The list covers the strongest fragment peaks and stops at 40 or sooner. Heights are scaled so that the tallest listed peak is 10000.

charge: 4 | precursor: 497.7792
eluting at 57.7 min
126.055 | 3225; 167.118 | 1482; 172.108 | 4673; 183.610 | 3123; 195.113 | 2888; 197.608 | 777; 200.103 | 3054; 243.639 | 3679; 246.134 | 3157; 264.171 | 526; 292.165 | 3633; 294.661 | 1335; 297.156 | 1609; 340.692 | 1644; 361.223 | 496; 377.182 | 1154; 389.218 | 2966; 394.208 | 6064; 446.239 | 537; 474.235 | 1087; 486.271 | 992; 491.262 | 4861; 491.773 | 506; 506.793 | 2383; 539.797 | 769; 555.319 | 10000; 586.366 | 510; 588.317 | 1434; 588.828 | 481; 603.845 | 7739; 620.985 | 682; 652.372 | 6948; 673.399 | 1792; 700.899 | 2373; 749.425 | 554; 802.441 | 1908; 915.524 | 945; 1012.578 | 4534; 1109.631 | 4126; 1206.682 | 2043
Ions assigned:
167.118,y4+++
172.108,a2
195.113,int PP
200.103,b2
292.165,int PPP
297.156,b3
389.218,int PPPP
394.208,b4
486.271,int PPPPP
491.262,b5
506.793,y9++
555.319,y10++
586.366,y5
588.317,b6
603.845,y11++
652.372,y12++
673.399,y6
700.899,y13++
749.425,y14++
802.441,y7
915.524,y8
1012.578,y9
1109.631,y10
1206.682,y11
Proposed sequence: [Carbamidomethyl]-AAPPPPPPPPPLESSPRVK
Conf.: 70%
Measured neutral mass: 1987.088 Da

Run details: Enzyme: trypsin. How were the spectra acquired? On Orbitrap Exploris 480, using HCD.